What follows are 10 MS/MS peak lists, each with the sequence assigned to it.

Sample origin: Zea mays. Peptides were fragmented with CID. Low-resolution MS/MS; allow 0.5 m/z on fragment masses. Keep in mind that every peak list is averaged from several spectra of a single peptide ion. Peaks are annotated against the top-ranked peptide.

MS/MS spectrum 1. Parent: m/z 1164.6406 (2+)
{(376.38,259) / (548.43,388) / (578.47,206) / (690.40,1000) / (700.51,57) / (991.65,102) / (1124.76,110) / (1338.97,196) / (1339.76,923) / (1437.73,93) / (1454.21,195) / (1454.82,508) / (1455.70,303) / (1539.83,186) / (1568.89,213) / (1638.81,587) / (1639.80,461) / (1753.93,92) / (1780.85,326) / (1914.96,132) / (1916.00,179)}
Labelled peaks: y1 (376.38); y3 (548.43); y9 (1339.76); y10 (1454.82); y12 (1638.81); y14 (1914.96); b4 (690.40); b13 (1780.85); y10-NH3 (1437.73); a8 (1124.76); y10 13C (1455.70); y12 13C (1639.80); y14 13C (1916.00)
Potential peptides: {"(+229.16)-LAYIALDYEQELETAK(+229.16)": 0.90}

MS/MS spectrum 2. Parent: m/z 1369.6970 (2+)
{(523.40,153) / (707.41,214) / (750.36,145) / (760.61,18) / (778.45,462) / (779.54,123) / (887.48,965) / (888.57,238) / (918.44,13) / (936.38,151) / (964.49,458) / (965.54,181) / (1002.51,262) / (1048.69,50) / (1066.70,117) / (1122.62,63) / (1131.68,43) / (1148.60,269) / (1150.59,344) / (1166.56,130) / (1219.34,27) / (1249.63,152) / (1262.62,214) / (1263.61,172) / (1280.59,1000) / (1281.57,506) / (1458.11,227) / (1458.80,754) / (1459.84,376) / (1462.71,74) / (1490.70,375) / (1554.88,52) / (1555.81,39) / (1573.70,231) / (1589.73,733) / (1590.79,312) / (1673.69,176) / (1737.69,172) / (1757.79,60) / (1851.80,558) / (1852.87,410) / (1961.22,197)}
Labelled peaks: y2 (523.40); y5 (887.48); y6 (1002.51); y10 (1458.80); y12 (1673.69); y14 (1961.22); b5 (707.41); b6 (778.45); b7 (964.49); b9 (1166.56); b10 (1280.59); b12 (1490.70); b13 (1589.73); b15 (1851.80); y7-H2O (1131.68); y11-H2O (1554.88); y13-NH3 (1757.79); b6-H2O (760.61); b8-NH3 (1048.69); b9-H2O (1148.60); b10-H2O (1262.62); a6 (750.36); a7 (936.38); a12 (1462.71); b6 13C (779.54); y5 13C (888.57); b7 13C (965.54); b10 13C (1281.57); y10 13C (1459.84); b13 13C (1590.79); b15 13C (1852.87)
Potential peptides: {"(+229.16)-SGFEGAWTTNPLVFDNSYFK(+229.16)": 0.99}

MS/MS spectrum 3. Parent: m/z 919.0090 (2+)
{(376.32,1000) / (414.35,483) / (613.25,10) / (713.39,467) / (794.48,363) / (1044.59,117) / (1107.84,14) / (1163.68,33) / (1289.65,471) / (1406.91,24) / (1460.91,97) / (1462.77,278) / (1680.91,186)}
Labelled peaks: y1 (376.32); y5 (794.48); b2 (414.35); b5 (713.39); b10 (1289.65); y11-NH3 (1406.91)
Potential peptides: {"(+229.16)-ALLGESNEFVGDK(+229.16)": 0.90}

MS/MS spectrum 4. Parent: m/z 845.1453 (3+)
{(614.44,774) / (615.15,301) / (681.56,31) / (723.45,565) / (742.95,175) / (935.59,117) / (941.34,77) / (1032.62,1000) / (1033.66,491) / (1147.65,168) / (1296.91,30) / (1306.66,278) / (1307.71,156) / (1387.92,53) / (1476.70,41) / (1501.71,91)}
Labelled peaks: y6 (723.45); y8 (935.59); y9 (1032.62); y11 (1306.66); y13 (1476.70); b7++ (614.44); b8 (1387.92); b9 (1501.71); b13-NH3++ (941.34); y9 13C (1033.66); y11 13C (1307.71)
Potential peptides: {"(+229.16)-LK(+229.16)EVEAVC(+57.02)NPIVSAVYQR": 0.90}

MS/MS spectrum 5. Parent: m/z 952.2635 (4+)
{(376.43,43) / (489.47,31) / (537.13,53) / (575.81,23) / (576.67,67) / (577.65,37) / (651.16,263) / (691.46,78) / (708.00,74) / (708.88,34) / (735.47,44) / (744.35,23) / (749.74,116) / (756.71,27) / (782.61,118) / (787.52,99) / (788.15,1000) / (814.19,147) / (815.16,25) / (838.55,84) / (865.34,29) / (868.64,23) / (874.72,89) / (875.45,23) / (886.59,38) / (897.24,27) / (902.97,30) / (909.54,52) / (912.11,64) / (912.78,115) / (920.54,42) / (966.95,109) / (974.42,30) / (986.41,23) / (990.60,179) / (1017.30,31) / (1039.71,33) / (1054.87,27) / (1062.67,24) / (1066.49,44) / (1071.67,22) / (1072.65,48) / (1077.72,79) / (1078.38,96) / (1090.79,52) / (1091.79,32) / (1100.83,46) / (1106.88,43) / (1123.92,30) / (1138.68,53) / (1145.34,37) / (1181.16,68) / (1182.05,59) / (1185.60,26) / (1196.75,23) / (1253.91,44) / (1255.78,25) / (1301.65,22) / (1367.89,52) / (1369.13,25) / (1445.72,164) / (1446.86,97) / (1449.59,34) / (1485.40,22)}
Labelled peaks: y1 (376.43); y2 (489.47); y4 (691.46); y5 (838.55); y6 (909.54); y10 (1445.72); y13++ (1017.30); y14++ (1090.79); y16++ (1196.75); y17++ (1253.91); b7++ (651.16); b8++ (708.00); b10++ (814.19); b13+++ (749.74); b14++ (1181.16); b14+++ (788.15); b18+++ (966.95); b19+++ (990.60); y18+++ or b16+++ (874.72); y10 13C (1446.86)
Potential peptides: {"(+229.16)-WK(+229.16)APMIDNPDFK(+229.16)DDPYIYAFDSLK(+229.16)": 0.99}

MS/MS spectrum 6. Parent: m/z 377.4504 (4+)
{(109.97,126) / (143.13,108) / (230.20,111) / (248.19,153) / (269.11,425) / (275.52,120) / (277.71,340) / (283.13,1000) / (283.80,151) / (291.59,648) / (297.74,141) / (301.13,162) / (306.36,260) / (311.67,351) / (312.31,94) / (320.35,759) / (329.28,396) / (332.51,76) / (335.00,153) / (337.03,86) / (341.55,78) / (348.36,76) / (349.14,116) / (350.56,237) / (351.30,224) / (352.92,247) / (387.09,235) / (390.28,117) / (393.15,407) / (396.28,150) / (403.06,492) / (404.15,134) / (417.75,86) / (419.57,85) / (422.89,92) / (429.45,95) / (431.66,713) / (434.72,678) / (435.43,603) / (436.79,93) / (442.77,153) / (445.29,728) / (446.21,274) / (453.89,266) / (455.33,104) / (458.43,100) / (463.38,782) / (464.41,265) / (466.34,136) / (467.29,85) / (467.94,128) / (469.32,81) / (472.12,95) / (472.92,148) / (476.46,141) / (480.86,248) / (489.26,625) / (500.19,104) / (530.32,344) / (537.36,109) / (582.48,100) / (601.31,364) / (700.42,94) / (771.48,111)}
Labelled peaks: y3 (393.15); y4 (530.32); y5 (601.31); y6 (700.42); y7 (771.48); y8++ (434.72); y9++ (463.38); b2 (445.29); b3 (582.48); b3++ (291.59); b4++ (320.35); b7++ (453.89); b8++ (489.26); y6-H2O++ (341.55); H immonium (109.97); b2 13C (446.21)
Potential peptides: {"(+229.16)-TNHGPAVAHAM(+15.99)R": 0.99}

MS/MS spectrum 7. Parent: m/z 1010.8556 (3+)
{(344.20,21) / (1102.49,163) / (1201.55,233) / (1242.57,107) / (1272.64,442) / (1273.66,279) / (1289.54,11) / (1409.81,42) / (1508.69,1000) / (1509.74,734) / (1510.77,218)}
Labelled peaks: y14 (1508.69); b1 (344.20); b7 (1102.49); b8 (1201.55); b9 (1272.64); b10 (1409.81); b20++ (1242.57); b9 13C (1273.66); y14 13C (1509.74)
Potential peptides: {"(+229.16)-NPLQEYQVAHIPGALFFDVDGISDR": 0.90}

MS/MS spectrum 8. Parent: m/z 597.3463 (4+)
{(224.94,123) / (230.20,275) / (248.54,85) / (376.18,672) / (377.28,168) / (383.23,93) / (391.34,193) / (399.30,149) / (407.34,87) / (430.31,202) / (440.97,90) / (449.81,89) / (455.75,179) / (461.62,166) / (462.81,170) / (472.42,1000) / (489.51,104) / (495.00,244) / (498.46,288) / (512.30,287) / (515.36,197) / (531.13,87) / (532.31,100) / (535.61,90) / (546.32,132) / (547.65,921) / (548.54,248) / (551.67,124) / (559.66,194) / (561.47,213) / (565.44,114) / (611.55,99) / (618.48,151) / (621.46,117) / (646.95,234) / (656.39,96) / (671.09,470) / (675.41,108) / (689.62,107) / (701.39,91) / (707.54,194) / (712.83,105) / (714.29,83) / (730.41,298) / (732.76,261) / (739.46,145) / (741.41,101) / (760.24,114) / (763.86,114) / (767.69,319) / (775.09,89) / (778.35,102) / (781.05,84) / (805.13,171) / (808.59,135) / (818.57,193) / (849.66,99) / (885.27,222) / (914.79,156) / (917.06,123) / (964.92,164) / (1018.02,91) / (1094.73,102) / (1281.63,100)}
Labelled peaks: y1 (376.18); y2 (489.51); y3 (618.48); y8++ (611.55); y9++ (646.95); y12++ (767.69); b2 (430.31); b9 (1094.73); b9++ (547.65); b12++ (714.29); b13++ (763.86); b15++ (885.27); y2-NH3 (472.42); y1 13C (377.28)
Potential peptides: {"(+229.16)-EAPVNIGLAAFDVLEEIK(+229.16)": 0.90}

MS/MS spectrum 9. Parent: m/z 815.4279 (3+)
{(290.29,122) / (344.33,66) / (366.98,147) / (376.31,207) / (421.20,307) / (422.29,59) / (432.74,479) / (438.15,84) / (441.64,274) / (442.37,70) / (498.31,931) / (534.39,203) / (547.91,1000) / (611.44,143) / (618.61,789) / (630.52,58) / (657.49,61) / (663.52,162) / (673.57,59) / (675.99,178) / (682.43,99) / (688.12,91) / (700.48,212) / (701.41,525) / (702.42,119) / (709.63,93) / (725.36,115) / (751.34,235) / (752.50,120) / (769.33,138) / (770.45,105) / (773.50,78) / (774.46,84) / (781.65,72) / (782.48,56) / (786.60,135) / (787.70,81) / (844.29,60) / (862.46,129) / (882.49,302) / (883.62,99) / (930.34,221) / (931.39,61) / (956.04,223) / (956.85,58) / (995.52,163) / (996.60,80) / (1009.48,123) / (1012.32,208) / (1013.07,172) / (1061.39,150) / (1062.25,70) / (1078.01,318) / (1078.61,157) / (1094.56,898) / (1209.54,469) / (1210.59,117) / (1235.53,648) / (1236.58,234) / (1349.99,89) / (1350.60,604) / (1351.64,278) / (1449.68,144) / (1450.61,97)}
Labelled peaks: y2 (290.29); y3 (421.20); y4 (534.39); y5 (663.52); y7 (862.46); y8 (1009.48); y10 (1235.53); y10++ (618.61); y11 (1350.60); y11++ (675.99); y12 (1449.68); y12++ (725.36); b1 (344.33); b3 (498.31); b4 (611.44); b5 (682.43); b6 (769.33); b8 (995.52); b9 (1094.56); b9++ (547.91); b10 (1209.54); b16++ (956.04); b18++ (1078.01); y7-H2O (844.29); b6-H2O (751.34); b12-H2O++ (709.63); y3 13C (422.29); b6-H2O 13C (752.50); b8 13C (996.60); b10 13C (1210.59); y10 13C (1236.58); y11 13C (1351.64); y12 13C (1450.61)
Potential peptides: {"(+229.16)-NPGLASLLVDPEFAQEIMDR": 0.99}

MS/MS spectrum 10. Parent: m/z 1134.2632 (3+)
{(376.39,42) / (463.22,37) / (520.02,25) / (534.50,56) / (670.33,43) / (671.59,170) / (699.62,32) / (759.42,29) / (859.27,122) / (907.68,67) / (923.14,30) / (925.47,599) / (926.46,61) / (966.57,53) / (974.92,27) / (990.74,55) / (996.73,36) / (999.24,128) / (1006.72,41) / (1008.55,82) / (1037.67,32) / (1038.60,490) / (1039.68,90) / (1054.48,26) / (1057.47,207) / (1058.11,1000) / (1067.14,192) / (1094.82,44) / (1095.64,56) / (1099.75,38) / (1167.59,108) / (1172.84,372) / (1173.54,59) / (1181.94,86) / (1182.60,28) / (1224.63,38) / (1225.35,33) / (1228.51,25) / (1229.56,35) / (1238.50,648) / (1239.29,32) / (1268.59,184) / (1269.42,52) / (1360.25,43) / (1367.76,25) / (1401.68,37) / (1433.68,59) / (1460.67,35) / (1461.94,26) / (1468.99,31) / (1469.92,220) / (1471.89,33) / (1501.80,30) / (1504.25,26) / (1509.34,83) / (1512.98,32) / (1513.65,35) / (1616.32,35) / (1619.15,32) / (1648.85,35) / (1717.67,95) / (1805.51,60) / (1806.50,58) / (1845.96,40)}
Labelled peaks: y1 (376.39); y6 (925.47); y7 (1038.60); y8 (1167.59); y9 (1268.59); y10 (1367.76); b5 (671.59); b9 (1095.64); b10 (1224.63); b14 (1717.67); b14++ (859.27); b15 (1845.96); b18++ (1067.14); b20++ (1181.94); b21++ (1238.50); b25++ (1469.92); b17-H2O++ (1008.55); b18-H2O++ (1058.11); b20-H2O++ (1172.84); b21-H2O++ (1229.56); b25-H2O++ (1460.67); b26-H2O++ (1504.25); y6 13C (926.46); y7 13C (1039.68); y9 13C (1269.42)
Potential peptides: {"(+229.16)-GLN(+0.98)GVPDIVEC(+57.02)SFVQSTVTELPFFASK(+229.16)": 0.99}